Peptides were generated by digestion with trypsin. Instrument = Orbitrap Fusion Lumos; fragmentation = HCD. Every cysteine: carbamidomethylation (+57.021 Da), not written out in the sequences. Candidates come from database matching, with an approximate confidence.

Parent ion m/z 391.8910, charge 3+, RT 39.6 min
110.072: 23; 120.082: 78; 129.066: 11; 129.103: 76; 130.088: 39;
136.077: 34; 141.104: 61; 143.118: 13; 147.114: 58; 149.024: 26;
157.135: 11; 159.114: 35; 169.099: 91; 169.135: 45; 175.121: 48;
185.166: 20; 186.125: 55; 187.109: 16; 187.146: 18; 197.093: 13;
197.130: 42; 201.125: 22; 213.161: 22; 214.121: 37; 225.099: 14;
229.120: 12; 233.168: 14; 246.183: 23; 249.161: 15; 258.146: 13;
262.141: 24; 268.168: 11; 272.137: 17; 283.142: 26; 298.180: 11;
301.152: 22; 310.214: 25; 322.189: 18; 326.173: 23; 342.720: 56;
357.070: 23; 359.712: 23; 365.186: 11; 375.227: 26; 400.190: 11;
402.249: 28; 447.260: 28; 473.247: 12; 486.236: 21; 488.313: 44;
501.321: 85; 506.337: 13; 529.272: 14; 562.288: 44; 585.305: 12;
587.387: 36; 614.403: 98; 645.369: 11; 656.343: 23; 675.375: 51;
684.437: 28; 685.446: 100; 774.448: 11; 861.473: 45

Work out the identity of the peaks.
129.103 y_1-H2O, 130.088 y_1-NH3, 147.114 y_1, 186.125 a_2, 187.109 y_3-NH3++, 197.093 b_2-NH3, 214.121 b_2, 262.141 y_2, 283.142 int(NVS-H2O), 301.152 int(NVS), 447.260 y_4, 562.288 y_5, 675.375 y_6, 774.448 y_7, 861.473 y_8

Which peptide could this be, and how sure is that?
VNVSVLDGKDK (prob. 0.99)

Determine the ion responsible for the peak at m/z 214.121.
m/z 214.121 is due to b_2, that is, the first 2 residues (VN), charge 1+.

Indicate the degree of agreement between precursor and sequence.
A theoretical m/z of 391.8873 puts the error at +9.4 ppm.